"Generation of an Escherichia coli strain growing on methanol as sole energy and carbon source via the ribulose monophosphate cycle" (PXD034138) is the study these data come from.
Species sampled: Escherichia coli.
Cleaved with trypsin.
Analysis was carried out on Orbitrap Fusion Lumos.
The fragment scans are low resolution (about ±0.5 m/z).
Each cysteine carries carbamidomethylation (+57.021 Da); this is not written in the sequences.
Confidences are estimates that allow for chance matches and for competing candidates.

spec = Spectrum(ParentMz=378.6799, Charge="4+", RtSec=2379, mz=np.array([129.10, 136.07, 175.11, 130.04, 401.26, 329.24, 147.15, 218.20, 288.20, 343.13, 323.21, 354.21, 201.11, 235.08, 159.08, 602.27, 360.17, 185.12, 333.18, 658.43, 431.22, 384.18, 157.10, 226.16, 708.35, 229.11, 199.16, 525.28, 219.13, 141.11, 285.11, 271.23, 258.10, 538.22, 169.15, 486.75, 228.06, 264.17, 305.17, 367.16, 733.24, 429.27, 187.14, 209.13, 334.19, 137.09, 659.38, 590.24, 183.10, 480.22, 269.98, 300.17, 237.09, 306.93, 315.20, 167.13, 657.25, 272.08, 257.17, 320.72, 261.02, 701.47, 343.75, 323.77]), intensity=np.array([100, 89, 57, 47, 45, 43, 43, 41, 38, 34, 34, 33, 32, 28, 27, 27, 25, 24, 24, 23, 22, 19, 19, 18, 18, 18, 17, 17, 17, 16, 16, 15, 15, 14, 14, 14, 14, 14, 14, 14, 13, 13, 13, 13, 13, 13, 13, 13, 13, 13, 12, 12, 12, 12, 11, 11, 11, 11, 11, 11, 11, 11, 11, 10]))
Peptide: RMKGEMPSDFDAK
Assignment confidence: 0.99
Close rivals: none in contention
Mods: none; Precursor error: -0.2 ppm; Intensity explained: 23%; Bonds covered: 7 of 12; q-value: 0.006; Organism: Escherichia coli; Precursor neutral mass: 1510.690 Da; Order not fixed by the main ion series: R1-M2, K3-E5, P7-D9
Fragment matches:
a1 or y1-H2O 129.10
y1 147.15
y2 218.20
b2 288.20
y3-H2O 315.20
y3 333.18
b6²⁺ 367.16
y4 480.22
b10²⁺ 590.24
b5 602.27